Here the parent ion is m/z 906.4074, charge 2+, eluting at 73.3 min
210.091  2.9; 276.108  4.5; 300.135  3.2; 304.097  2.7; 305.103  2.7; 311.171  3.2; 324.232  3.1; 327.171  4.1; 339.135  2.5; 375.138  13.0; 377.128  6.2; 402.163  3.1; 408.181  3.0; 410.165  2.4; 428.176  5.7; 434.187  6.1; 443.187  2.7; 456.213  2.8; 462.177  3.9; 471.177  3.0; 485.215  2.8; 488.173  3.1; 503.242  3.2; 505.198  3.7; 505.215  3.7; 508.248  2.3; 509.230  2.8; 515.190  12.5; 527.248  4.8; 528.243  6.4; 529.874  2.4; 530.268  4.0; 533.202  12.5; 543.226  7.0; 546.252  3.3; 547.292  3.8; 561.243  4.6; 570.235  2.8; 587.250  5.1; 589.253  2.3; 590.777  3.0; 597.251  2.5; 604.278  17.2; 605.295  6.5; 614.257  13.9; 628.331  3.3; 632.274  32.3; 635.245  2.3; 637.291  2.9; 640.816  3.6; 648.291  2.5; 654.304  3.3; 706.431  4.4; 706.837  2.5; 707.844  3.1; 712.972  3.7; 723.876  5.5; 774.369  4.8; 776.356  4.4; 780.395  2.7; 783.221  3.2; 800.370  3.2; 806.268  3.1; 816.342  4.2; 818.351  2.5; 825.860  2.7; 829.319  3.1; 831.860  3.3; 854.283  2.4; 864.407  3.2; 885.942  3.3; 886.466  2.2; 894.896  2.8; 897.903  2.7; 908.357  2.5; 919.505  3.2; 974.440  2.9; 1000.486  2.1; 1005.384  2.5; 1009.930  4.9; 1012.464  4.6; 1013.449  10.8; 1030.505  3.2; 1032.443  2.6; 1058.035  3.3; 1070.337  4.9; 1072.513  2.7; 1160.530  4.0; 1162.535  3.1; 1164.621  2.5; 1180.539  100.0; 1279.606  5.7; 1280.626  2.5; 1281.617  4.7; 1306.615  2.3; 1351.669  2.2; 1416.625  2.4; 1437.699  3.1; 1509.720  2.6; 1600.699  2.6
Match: C(pam)EASAVPAPDFEWYR - high
Modifications: propionamide on C1 | Calculated mass: 1810.7985 Da | Mass error: +1.0 ppm | Explained intensity: 45% | Backbone bonds with an ion: 5 of 14 | Protein's organism: Homo sapiens
Fragment ions:
ion	m/z
b2	304.097
b3	375.138
b5-H2O	515.190
int(PAPDF)	528.243
b5	533.202
y9^2	590.777
a6	604.278
b6-H2O	614.257
b6	632.274
b8	800.370
precursor-NH3^2	897.903
y7	1012.464
y9-H2O	1162.535
y9	1180.539
y10	1279.606
y12	1437.699

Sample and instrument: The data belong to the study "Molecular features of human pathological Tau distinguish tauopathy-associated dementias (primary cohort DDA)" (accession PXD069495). The sample material stems from Homo sapiens. Experimental condition: material: cerebral cortex; clinical group: Alzheimer disease; extract: sarkosyl-insoluble fraction. Protein cleavage by trypsin. Recorded on timsTOF Pro.